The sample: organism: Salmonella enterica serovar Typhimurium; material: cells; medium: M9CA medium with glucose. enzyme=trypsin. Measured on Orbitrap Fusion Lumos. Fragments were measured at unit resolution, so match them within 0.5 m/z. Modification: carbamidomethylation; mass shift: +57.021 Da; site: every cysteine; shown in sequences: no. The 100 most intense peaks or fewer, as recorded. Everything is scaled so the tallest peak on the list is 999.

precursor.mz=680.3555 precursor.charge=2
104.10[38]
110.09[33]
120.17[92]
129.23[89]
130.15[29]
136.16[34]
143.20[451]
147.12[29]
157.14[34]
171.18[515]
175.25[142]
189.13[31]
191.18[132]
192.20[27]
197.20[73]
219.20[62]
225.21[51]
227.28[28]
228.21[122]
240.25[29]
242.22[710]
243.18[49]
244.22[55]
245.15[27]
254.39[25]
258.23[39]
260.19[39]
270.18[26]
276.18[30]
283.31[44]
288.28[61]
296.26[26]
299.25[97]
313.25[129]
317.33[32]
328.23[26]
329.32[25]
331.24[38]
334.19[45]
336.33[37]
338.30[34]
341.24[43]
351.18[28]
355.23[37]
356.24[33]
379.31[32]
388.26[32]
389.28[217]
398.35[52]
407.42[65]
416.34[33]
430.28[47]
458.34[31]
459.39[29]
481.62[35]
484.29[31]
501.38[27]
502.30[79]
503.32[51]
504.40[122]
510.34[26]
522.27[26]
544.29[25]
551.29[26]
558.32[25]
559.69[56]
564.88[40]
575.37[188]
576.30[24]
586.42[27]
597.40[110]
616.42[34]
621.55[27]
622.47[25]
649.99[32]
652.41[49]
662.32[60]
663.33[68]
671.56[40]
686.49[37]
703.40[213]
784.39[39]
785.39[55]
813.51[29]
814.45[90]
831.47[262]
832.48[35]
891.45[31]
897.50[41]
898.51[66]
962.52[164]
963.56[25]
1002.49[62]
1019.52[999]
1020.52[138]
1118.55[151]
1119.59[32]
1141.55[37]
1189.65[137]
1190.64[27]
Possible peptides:
#1 AVAVGMQQADTLR	0.99
Molecular formula: C56H98N18O19S | Neutral mass: 1358.696 Da | Order not fixed by the main ion series: A1-V2
What each peak is: Imm-M at 104.10; a2+ at 143.20; y1-H2O+ at 157.14; b2+ at 171.18; y1+ at 175.25; b3+ at 242.22; y2+ at 288.28; a4+ at 313.25; b4+ at 341.24; y3+ at 389.28; b5+ at 398.35; y4+ at 504.40; y5-NH3+ at 558.32; y5+ at 575.37; y5+ isotope at 576.30; y6+ at 703.40; b8+ at 785.39; y7-H2O+ at 813.51; y7-NH3+ at 814.45; y7+ at 831.47; y7+ isotope at 832.48; y8+ at 962.52; y8+ isotope at 963.56; y9-NH3+ at 1002.49; y9+ at 1019.52; y9+ isotope at 1020.52; y10+ at 1118.55; y10+ isotope at 1119.59; y11+ at 1189.65; y11+ isotope at 1190.64